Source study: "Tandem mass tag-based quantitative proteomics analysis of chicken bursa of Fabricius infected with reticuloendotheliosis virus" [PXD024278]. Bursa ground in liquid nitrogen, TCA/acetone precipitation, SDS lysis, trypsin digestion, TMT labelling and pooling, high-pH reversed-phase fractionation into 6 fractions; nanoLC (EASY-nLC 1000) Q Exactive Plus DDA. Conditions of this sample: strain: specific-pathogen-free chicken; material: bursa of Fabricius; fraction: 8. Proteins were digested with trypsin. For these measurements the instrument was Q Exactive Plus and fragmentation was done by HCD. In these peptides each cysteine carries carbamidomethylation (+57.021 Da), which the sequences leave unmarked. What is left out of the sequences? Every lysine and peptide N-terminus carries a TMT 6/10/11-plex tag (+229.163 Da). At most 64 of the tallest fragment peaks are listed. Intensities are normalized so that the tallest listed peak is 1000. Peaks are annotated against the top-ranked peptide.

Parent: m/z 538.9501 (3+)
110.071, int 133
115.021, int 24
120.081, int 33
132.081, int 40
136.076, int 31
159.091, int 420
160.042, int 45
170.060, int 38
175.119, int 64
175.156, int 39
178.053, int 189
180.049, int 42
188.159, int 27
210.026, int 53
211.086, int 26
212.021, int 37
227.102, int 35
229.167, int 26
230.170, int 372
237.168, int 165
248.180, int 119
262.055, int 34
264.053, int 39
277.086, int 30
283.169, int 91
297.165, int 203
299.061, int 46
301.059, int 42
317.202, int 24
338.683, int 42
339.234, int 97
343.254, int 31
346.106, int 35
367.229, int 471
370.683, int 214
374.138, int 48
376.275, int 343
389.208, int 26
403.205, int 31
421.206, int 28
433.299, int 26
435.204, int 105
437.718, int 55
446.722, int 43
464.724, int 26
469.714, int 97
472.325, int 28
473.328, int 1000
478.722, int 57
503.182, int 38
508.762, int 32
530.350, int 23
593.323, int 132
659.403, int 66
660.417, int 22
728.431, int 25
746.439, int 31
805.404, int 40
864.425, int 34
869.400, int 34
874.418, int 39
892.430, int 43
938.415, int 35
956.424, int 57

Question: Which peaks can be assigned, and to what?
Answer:
- 110.07: Imm-H
- 159.09: Imm-W
- 227.10: internal PE
- 230.17: whole tag
- 237.17: y2++
- 277.09: internal EM[Oxidation]
- 297.17: b3++
- 339.23: a1+
- 367.23: b1+
- 370.68: b4++
- 374.14: internal PEM[Oxidation]
- 376.28: y1+
- 435.20: b5++
- 469.71: b6-H2O++
- 473.33: y2+
- 478.72: b6++
- 503.18: internal PEM[Oxidation]E
- 593.32: b3+
- 659.40: y3+
- 728.43: y4-H2O+
- 746.44: y4+
- 805.40: b5-CH4SO+
- 869.40: b5+
- 892.43: b6-CH4SO+
- 938.42: b6-H2O+

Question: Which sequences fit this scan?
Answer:
* HPEM[Oxidation]ESWPK | 99%

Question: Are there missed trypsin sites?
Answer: No, none.

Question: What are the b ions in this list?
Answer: b1, b3, b4, b5 and b6.